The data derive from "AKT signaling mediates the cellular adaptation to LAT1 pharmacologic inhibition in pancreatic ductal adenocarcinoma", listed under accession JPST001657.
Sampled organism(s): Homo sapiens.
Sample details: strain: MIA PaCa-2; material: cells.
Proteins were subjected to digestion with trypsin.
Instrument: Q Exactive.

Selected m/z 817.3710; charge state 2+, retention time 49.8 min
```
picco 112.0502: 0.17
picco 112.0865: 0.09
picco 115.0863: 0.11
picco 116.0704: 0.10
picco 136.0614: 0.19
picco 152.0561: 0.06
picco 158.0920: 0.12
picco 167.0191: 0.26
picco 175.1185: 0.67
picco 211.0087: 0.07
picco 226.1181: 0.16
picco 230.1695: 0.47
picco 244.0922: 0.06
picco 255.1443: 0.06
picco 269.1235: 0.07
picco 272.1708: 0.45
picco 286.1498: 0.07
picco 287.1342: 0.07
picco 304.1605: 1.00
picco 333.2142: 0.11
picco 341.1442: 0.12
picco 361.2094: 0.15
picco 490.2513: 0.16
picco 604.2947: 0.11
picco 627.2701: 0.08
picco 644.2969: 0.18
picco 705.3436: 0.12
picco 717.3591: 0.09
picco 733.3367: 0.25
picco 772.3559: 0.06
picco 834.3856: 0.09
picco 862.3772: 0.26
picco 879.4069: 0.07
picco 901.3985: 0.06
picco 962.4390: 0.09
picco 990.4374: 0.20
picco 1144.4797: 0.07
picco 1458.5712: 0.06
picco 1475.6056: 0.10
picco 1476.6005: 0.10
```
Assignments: 112.0865 imm. R-NH3 | 158.0920 y1-NH3 | 175.1185 y1 | 226.1181 int QP | 230.1695 cleaved tag | 244.0922 int EN | 286.1498 y2-H2O | 287.1342 y2-NH3 | 304.1605 y2 | 333.2142 a1 | 341.1442 int PQD | 361.2094 b1 | 490.2513 b2 | 604.2947 b3 | 627.2701 y5-NH3 | 644.2969 y5 | 705.3436 a4 | 733.3367 b4 | 772.3559 y6 | 834.3856 a5 | 862.3772 b5 | 901.3985 y7 | 962.4390 a6 | 990.4374 b6 | 1144.4797 y9
Top candidate: [TMT6plex]-MENEEQPQDER, 99%
Modified residues: a TMT 6/10/11-plex tag on the N-terminus | Formula: C62[13C]4H105N18[15N]O27S | Share of listed intensity explained: 71% | Source protein: Transcription elongation factor A protein-like 4 (TCEAL4, Q96EI5) | Taxon: Homo sapiens